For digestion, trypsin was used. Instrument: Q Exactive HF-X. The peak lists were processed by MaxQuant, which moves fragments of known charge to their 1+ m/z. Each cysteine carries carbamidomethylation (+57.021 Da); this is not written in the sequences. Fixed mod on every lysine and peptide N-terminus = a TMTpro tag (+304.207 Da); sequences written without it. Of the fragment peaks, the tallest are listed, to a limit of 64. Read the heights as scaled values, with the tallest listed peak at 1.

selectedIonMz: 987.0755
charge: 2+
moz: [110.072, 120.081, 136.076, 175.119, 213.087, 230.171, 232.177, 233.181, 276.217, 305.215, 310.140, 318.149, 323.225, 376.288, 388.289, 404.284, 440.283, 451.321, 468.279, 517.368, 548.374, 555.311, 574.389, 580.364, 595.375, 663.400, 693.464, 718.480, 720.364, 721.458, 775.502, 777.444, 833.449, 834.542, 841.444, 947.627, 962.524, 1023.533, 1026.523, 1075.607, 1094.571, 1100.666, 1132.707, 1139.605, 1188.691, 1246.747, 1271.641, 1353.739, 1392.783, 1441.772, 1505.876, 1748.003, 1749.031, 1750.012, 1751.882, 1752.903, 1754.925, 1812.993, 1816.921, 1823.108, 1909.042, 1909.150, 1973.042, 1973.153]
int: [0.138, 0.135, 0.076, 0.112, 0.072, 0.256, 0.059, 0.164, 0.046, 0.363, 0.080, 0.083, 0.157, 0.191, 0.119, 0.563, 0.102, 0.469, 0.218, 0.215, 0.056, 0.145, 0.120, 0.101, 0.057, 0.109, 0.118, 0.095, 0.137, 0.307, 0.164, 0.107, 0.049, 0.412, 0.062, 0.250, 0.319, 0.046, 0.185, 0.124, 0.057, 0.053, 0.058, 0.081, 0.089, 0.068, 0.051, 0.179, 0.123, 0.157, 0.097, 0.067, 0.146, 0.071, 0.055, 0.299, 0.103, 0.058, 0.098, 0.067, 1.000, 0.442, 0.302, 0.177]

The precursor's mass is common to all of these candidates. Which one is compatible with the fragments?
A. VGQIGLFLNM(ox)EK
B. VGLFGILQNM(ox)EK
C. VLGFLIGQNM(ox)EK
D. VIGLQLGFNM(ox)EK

(C)

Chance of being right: 99%
Annotated peaks: 451.321 -> y1; 580.364 -> y2; 841.444 -> y4; 1026.523 -> y6; 1139.605 -> y7; 404.284 -> b1; 517.368 -> b2; 574.389 -> b3; 721.458 -> b4; 834.542 -> b5; 947.627 -> b6; 1132.707 -> b8; 1246.747 -> b9; 663.400 -> y3-CH4SO; 777.444 -> y4-CH4SO; 962.524 -> y6-CH4SO; 1075.607 -> y7-CH4SO; 1188.691 -> y8-CH4SO; 1392.783 -> y10-CH4SO; 1505.876 -> y11-CH4SO; 376.288 -> a1; 693.464 -> a4; 1973.153 -> precursor; 120.081 -> immonium F; 305.215 -> cleaved tag